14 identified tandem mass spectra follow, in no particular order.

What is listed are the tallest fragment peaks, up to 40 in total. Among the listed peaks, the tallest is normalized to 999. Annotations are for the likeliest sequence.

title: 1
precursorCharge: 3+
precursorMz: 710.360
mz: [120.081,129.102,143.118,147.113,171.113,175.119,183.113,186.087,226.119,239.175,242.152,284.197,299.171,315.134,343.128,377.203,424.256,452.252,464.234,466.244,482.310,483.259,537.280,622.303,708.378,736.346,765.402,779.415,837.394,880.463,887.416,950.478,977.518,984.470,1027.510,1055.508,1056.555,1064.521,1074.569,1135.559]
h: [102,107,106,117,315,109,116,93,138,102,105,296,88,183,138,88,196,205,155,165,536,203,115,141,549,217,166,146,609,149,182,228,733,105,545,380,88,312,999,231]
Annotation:
m/z 175.119: y1
m/z 708.378: y6
m/z 779.415: y7
m/z 880.463: y8
m/z 977.518: y9
m/z 1074.569: y10
m/z 887.416: b7
m/z 984.470: b8
m/z 1055.508: b9
m/z 466.244: y4-NH3
m/z 1056.555: y10-H2O
m/z 1027.510: a9
m/z 186.087: int. QG
m/z 226.119: int. PQ
m/z 120.081: imm F
Top candidate: FDRPWQGPAPPTAPQPPNR 0.99
Explained intensity: 47% | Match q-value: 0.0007 | Order not shown by the fragments: F1-G7, P14-N18

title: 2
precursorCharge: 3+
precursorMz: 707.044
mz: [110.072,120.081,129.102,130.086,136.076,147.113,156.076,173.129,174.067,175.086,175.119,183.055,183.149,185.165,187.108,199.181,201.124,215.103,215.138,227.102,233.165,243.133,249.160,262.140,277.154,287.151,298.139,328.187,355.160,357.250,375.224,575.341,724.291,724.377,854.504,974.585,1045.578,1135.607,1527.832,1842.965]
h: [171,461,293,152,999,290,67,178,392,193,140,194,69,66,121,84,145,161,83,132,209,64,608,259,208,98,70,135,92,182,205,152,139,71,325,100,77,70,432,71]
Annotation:
m/z 147.113: y1
m/z 262.140: y2
m/z 375.224: y3
m/z 575.341: y5
m/z 1045.578: y9
m/z 1527.832: y13
m/z 1842.965: y16
m/z 277.154: b2
m/z 129.102: y1-H2O
m/z 130.086: y1-NH3
m/z 249.160: a2
m/z 173.129: int. SL-CO
m/z 187.108: int. VS
m/z 201.124: int. SL
m/z 215.138: int. EL-CO
m/z 227.102: int. PE
m/z 243.133: int. EL
m/z 355.160: int. PEQ
m/z 136.076: imm Y
Top candidate: LYSLDPEQKEELVSIIDK 0.90
Explained intensity: 57% | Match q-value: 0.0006 | Order not shown by the fragments: L1-Y2, S3-D5, P6-K9, E10-V13, S14-I15

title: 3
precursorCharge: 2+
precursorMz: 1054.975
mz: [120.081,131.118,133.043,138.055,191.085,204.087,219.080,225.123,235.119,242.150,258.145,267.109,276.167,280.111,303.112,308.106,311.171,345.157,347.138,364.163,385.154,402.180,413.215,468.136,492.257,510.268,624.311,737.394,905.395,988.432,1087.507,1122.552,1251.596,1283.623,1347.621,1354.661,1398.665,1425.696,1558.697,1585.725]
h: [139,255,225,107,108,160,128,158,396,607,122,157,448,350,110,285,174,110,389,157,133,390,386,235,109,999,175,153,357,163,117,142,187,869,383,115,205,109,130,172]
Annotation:
m/z 276.167: y2
m/z 905.395: y8
m/z 1347.621: y12
m/z 219.080: b2
m/z 347.138: b3
m/z 988.432: y9-CH4SO
m/z 1087.507: y10-CH4SO
m/z 1283.623: y12-CH4SO
m/z 1354.661: y13-CH4SO
m/z 1425.696: y14-CH4SO
m/z 1585.725: b15-H2O
m/z 191.085: a2
m/z 303.112: int. C[Carbamidomethyl]AA
m/z 345.157: int. IC[Carbamidomethyl]A
m/z 402.180: int. QIC[Carbamidomethyl]
m/z 133.043: imm C(cam)
Top candidate: SMQIC[Carbamidomethyl]AAPVVM[Oxidation]PTNSDDTR 0.90
Explained intensity: 41% | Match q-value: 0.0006 | Order not shown by the fragments: S1-M2, I4-A7, P8-M11, P12-D17, T18-R19

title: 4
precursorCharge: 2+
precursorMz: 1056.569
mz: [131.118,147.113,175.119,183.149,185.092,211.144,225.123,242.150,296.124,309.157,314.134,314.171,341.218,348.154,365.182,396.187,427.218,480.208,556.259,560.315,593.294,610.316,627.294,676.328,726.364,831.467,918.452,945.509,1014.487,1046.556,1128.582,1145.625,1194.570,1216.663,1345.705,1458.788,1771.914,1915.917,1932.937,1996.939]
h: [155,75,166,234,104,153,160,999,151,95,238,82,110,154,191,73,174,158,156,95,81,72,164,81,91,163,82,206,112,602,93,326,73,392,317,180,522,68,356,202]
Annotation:
m/z 175.119: y1
m/z 560.315: y5
m/z 831.467: y8
m/z 945.509: y9
m/z 1046.556: y10
m/z 1145.625: y11
m/z 1216.663: y12
m/z 1345.705: y13
m/z 1458.788: y14
m/z 1771.914: y17
m/z 242.150: b2
m/z 341.218: b3
m/z 225.123: b2-NH3
m/z 185.092: int. PS
m/z 296.124: int. PSE-H2O
m/z 314.134: int. PSE
m/z 314.171: int. LEA
m/z 427.218: int. PSEL
m/z 556.259: int. PSELE
m/z 627.294: int. PSELEA
Top candidate: LQVPSELEAVTNGTLANTVR 0.99
Explained intensity: 67% | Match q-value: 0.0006 | Order not shown by the fragments: L1-Q2, P4-E6, G13-L15, A16-V19

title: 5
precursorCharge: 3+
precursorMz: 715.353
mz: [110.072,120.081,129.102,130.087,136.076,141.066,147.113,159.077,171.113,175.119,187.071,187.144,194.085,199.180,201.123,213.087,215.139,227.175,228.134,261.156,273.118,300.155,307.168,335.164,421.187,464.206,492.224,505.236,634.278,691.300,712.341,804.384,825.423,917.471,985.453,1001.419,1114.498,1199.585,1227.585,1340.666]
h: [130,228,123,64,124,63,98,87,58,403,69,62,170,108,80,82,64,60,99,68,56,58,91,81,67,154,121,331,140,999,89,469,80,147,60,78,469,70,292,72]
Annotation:
m/z 175.119: y1
m/z 505.236: y5
m/z 634.278: y6
m/z 691.300: y7
m/z 804.384: y8
m/z 917.471: y9
m/z 228.134: b2
m/z 712.341: b6
m/z 825.423: b7
m/z 985.453: b8
m/z 1114.498: b9
m/z 1227.585: b10
m/z 1340.666: b11
m/z 273.118: y2-NH3
m/z 1199.585: a10
m/z 141.066: int. SA-H2O
m/z 159.077: int. SA
m/z 171.113: int. IG
m/z 187.071: int. GE
m/z 199.180: int. LL-CO
m/z 227.175: int. LL
m/z 300.155: int. IGE
m/z 110.072: imm H
m/z 136.076: imm Y
Top candidate: INSPHYLC[Carbamidomethyl]ELLIGEGSADR 0.90; INSPHYLC[Carbamidomethyl]ELIIGEGSADR 0.10
Explained intensity: 74% | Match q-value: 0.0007 | Order not shown by the fragments: I1-N2, S3-Y6, G15-D18

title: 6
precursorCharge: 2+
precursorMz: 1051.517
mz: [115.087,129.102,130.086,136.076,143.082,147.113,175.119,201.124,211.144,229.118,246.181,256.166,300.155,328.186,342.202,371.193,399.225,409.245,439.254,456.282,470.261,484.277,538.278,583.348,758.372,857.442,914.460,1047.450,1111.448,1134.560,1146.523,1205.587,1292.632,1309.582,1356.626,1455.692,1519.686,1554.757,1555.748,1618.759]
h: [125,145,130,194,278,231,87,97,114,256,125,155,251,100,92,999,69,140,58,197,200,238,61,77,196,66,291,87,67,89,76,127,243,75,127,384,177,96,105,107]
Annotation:
m/z 147.113: y1
m/z 246.181: y2
m/z 409.245: y3
m/z 758.372: y6
m/z 857.442: y7
m/z 914.460: y8
m/z 1356.626: y12
m/z 1519.686: y13
m/z 1618.759: y14
m/z 143.082: b2
m/z 256.166: b3
m/z 371.193: b4
m/z 484.277: b5
m/z 583.348: b6
m/z 129.102: y1-H2O
m/z 130.086: y1-NH3
m/z 1134.560: y10-CH4SO
m/z 1205.587: y11-CH4SO
m/z 1292.632: y12-CH4SO
m/z 1455.692: y13-CH4SO
m/z 1554.757: y14-CH4SO
m/z 115.087: a2
m/z 456.282: a5
m/z 201.124: int. ID-CO
m/z 229.118: int. ID
m/z 300.155: int. AID
m/z 328.186: int. DIV
m/z 342.202: int. IDI
m/z 136.076: imm Y
m/z 1555.748: y14-CH4SO M+1
Top candidate: AAIDIVYSAM[Oxidation]HGVGYEYVK 0.99
Explained intensity: 87% | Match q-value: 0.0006 | Order not shown by the fragments: S8-H11, G14-E16

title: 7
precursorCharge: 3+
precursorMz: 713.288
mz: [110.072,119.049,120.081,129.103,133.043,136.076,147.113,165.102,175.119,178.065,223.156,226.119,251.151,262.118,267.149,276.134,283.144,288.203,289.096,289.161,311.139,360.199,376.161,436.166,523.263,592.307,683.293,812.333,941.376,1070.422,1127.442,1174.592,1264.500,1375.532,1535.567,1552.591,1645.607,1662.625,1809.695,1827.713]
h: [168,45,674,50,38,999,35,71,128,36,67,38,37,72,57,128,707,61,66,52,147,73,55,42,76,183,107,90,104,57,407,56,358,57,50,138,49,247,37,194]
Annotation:
m/z 175.119: y1
m/z 289.161: y2
m/z 360.199: y3
m/z 523.263: y4
m/z 683.293: y5
m/z 812.333: y6
m/z 941.376: y7
m/z 1070.422: y8
m/z 1127.442: y9
m/z 1264.500: y10
m/z 1552.591: y12
m/z 1827.713: y14
m/z 311.139: b2
m/z 1375.532: y11-NH3
m/z 1535.567: y12-NH3
m/z 1662.625: y13-H2O
m/z 1809.695: y14-H2O
m/z 283.144: a2
m/z 276.134: int. FQ
m/z 289.096: int. QC[Carbamidomethyl]
m/z 436.166: int. FQC[Carbamidomethyl]
m/z 110.072: imm H
m/z 120.081: imm F
m/z 133.043: imm C(cam)
m/z 136.076: imm Y
Top candidate: YFFQC[Carbamidomethyl]QHGEEEC[Carbamidomethyl]YANR 0.99
Explained intensity: 85% | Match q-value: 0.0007 | Order not shown by the fragments: Y1-F2, F3-Q4, C5-Q6

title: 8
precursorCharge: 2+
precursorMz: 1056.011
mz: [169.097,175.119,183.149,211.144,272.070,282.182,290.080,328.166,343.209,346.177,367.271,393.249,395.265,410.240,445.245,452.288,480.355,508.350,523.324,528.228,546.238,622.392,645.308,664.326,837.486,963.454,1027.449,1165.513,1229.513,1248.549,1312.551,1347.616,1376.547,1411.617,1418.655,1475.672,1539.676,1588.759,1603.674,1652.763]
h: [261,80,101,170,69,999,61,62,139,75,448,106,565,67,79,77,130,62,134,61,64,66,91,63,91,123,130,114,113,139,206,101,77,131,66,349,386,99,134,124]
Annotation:
m/z 175.119: y1
m/z 343.209: y3
m/z 1027.449: y9
m/z 1229.513: y11
m/z 1376.547: y12
m/z 1603.674: y15
m/z 211.144: b2
m/z 282.182: b3
m/z 395.265: b4
m/z 508.350: b5
m/z 963.454: y9-CH4SO
m/z 1165.513: y11-CH4SO
m/z 1312.551: y12-CH4SO
m/z 1411.617: y13-CH4SO
m/z 1539.676: y15-CH4SO
m/z 1652.763: y16-CH4SO
m/z 183.149: a2
m/z 367.271: a4
m/z 480.355: a5
m/z 169.097: int. PA
m/z 452.288: int. PALIG
m/z 523.324: int. PALIGA
Top candidate: LPALIGAVM[Oxidation]SDSTGEM[Oxidation]YPAR 0.99
Explained intensity: 73% | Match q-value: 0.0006 | Order not shown by the fragments: L1-P2, G6-V8, S10-D11, S12-Y17, P18-A19

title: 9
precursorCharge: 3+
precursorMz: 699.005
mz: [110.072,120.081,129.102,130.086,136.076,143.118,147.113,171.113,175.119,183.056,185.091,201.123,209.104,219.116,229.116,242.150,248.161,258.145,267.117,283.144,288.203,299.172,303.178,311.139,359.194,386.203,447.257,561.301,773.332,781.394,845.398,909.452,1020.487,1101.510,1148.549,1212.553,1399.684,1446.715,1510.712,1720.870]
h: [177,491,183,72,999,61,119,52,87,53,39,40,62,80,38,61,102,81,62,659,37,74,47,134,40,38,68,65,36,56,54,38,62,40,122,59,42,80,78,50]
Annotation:
m/z 147.113: y1
m/z 248.161: y2
m/z 447.257: y4
m/z 561.301: y5
m/z 845.398: y7
m/z 1101.510: y9
m/z 1399.684: y12
m/z 311.139: b2
m/z 129.102: y1-H2O
m/z 130.086: y1-NH3
m/z 359.194: y3-NH3
m/z 781.394: y7-CH4SO
m/z 909.452: y8-CH4SO
m/z 1212.553: y10-NH3
m/z 1510.712: y13-NH3
m/z 1720.870: y16-CH4SO
m/z 283.144: a2
m/z 143.118: int. GL-CO
m/z 171.113: int. GL
m/z 242.150: int. LQ
m/z 258.145: int. SGL
m/z 299.172: int. GLQ
m/z 386.203: int. SGLQ
m/z 110.072: imm H
m/z 120.081: imm F
m/z 136.076: imm Y
Top candidate: YFSGLQGLQQQM[Oxidation]HNAQTK 0.90
Explained intensity: 82% | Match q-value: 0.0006 | Order not shown by the fragments: Y1-F2, S3-Q6, G7-Q9, M12-H13, A15-Q16

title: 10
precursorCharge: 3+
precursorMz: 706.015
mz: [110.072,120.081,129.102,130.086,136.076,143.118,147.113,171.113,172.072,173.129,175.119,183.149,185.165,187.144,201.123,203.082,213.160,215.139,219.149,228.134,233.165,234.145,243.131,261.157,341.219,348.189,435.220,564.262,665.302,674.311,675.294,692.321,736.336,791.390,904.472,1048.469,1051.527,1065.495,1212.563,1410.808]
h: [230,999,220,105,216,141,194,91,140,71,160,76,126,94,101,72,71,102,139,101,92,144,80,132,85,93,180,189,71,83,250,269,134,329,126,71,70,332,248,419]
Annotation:
m/z 147.113: y1
m/z 234.145: y2
m/z 348.189: y3
m/z 435.220: y4
m/z 564.262: y5
m/z 692.321: y6
m/z 791.390: y7
m/z 904.472: y8
m/z 665.302: b6
m/z 736.336: b7
m/z 1065.495: b10
m/z 1212.563: b11
m/z 129.102: y1-H2O
m/z 130.086: y1-NH3
m/z 674.311: y6-H2O
m/z 675.294: y6-NH3
m/z 1048.469: b10-NH3
m/z 173.129: int. SL-CO
m/z 185.165: int. LV-CO
m/z 201.123: int. SL
m/z 213.160: int. LV
m/z 215.139: int. LE-CO
m/z 228.134: int. VQ
m/z 233.165: int. FL-CO
m/z 243.131: int. LE
m/z 261.157: int. FL
m/z 341.219: int. LVQ
m/z 110.072: imm H
m/z 120.081: imm F
Top candidate: NNDALHASLEFLVQESNSK 0.99
Explained intensity: 76% | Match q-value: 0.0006 | Order not shown by the fragments: N1-H6, S8-E10

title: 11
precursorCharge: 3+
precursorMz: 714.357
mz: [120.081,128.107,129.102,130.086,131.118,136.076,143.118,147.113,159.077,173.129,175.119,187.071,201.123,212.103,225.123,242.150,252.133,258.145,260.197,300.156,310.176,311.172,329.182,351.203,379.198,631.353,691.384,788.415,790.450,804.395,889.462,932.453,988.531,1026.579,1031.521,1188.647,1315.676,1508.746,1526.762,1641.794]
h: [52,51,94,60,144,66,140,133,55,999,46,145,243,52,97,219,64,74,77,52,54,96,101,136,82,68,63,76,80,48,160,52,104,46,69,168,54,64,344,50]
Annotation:
m/z 147.113: y1
m/z 260.197: y2
m/z 691.384: y6
m/z 790.450: y7
m/z 1026.579: y9
m/z 1315.676: y12
m/z 1526.762: y14
m/z 1641.794: y15
m/z 201.123: b2
m/z 258.145: b3
m/z 129.102: y1-H2O
m/z 130.086: y1-NH3
m/z 1508.746: y14-H2O
m/z 173.129: a2
m/z 159.077: int. GE-CO
m/z 187.071: int. GE
m/z 212.103: int. PN
m/z 242.150: int. QL
m/z 300.156: int. IGE
Top candidate: SIGELDPNSSDHVVAMTQLK 0.99
Explained intensity: 61% | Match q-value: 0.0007 | Order not shown by the fragments: S1-I2, E4-L5, P7-N8, S9-D11, H12-V13, A15-Q18

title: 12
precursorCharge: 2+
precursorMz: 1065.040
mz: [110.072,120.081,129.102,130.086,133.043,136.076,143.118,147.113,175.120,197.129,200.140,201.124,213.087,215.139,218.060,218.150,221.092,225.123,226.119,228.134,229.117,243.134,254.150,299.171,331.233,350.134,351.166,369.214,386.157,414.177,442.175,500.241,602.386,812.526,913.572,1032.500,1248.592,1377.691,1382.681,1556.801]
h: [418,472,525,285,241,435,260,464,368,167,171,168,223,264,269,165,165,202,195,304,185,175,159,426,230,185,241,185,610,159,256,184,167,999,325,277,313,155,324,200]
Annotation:
m/z 147.113: y1
m/z 218.150: y2
m/z 331.233: y3
m/z 602.386: y6
m/z 812.526: y8
m/z 913.572: y9
m/z 1556.801: y15
m/z 243.134: b2
m/z 129.102: y1-H2O
m/z 130.086: y1-NH3
m/z 200.140: y2-H2O
m/z 201.124: y2-NH3
m/z 225.123: b2-H2O
m/z 442.175: b4-H2O
m/z 215.139: a2
m/z 369.214: int. TPLG
m/z 133.043: imm C(cam)
Top candidate: ELGC[Carbamidomethyl]LDGEDNLTPLGTILAK 0.90
Explained intensity: 44% | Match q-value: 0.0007 | Order not shown by the fragments: E1-L2, G3-L5, D6-L11, P13-L14, G15-I17

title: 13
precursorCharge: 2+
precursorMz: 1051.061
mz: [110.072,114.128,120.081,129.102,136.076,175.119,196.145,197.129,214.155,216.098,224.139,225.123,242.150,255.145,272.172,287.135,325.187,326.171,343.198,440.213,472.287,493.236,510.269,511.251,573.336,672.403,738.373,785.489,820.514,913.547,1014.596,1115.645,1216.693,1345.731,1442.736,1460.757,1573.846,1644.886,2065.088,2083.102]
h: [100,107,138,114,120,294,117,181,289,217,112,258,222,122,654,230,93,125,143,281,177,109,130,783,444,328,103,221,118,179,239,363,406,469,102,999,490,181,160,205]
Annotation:
m/z 175.119: y1
m/z 272.172: y2
m/z 472.287: y4
m/z 573.336: y5
m/z 672.403: y6
m/z 785.489: y7
m/z 913.547: y8
m/z 1014.596: y9
m/z 1115.645: y10
m/z 1216.693: y11
m/z 1345.731: y12
m/z 1460.757: y13
m/z 1573.846: y14
m/z 1644.886: y15
m/z 242.150: b2
m/z 343.198: b3
m/z 255.145: y2-NH3
m/z 224.139: b2-H2O
m/z 225.123: b2-NH3
m/z 325.187: b3-H2O
m/z 326.171: b3-NH3
m/z 440.213: b4-NH3
m/z 510.269: b5-H2O
m/z 511.251: b5-NH3
m/z 738.373: b7-H2O
m/z 214.155: a2
m/z 216.098: int. TN
m/z 287.135: int. TNA
Top candidate: QLTNALDETTTQIVTSIPR 0.99
Explained intensity: 84% | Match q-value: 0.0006 | Order not shown by the fragments: Q1-L2, S16-I17

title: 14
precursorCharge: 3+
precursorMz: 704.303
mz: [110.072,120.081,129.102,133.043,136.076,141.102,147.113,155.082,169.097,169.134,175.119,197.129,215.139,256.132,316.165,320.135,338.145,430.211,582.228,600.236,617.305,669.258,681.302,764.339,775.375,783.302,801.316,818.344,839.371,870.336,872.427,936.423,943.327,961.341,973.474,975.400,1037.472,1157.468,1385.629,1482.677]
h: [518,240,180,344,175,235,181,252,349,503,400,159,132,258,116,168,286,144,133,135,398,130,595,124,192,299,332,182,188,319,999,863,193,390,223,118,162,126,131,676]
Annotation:
m/z 175.119: y1
m/z 681.302: y5
m/z 839.371: y7
m/z 936.423: y8
m/z 1037.472: y9
m/z 338.145: b3
m/z 600.236: b5
m/z 801.316: b7
m/z 961.341: b8
m/z 617.305: y5-CH4SO
m/z 775.375: y7-CH4SO
m/z 872.427: y8-CH4SO
m/z 973.474: y9-CH4SO
m/z 320.135: b3-H2O
m/z 582.228: b5-H2O
m/z 669.258: b6-H2O
m/z 783.302: b7-H2O
m/z 943.327: b8-H2O
m/z 1157.468: b10-H2O
m/z 155.082: int. PG
m/z 197.129: int. IT-H2O
m/z 215.139: int. IT
m/z 256.132: int. TPG
m/z 110.072: imm H
m/z 120.081: imm F
m/z 133.043: imm C(cam)
Top candidate: EAHFDSNC[Carbamidomethyl]ITPGTPFM[Oxidation]DR 0.99
Explained intensity: 70% | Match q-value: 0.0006 | Order not shown by the fragments: E1-H3, F4-D5, S6-N7, G12-T13, P14-D17

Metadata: The study covers Spodoptera frugiperda and Trichoplusia ni. Digestion was done with trypsin. Charge deconvolution was applied to those fragments whose charge was readable.